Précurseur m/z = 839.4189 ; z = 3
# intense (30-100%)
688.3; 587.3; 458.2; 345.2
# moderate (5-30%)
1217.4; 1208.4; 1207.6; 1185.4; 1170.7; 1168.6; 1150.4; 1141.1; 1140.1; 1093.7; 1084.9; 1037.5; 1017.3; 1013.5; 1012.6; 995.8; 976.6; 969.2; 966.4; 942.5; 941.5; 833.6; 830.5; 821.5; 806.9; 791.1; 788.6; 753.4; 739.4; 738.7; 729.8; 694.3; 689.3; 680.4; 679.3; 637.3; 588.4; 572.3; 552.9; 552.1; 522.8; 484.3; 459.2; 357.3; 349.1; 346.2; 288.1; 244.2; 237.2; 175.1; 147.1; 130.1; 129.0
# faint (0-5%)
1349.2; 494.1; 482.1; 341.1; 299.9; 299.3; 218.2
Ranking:
#1 NWRDKETTEGMGVAYVPNHIAK: 90%
Modifications: none | Molecular formula: C110H170N32O34S | Precursor mass error: +2.8 ppm | Cleavages seen: 8 of 21 | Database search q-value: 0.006 | Residues whose order the peaks leave open: N1-W2, R3-D4, K5-M11, G12-V13, Y15-V16, P17-I20
Peak annotations:
y1 +K 147.1
y2 +A 218.2
y6 679.3
y8 +YV 941.5
y9 +A 1012.6
y11 +GV 1168.6
y20+++ 739.4
b4 572.3
b14++ 788.6
y1-H2O 129.0
b12-H2O++ 694.3
b20-H2O++ 1141.1
parent-H2O+++ 833.6
y6 isotope 680.4

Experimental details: Sample organism: Xenopus laevis. Recorded for this sample: material: egg extract; extract: biotinylated H3.3 N-terminal tail peptide pull-down, streptavidin beads. The proteins underwent trypsin digestion. Fragmentation: HCD; instrument: Orbitrap Fusion. Fragment masses are of low resolution, good to about 0.5 m/z.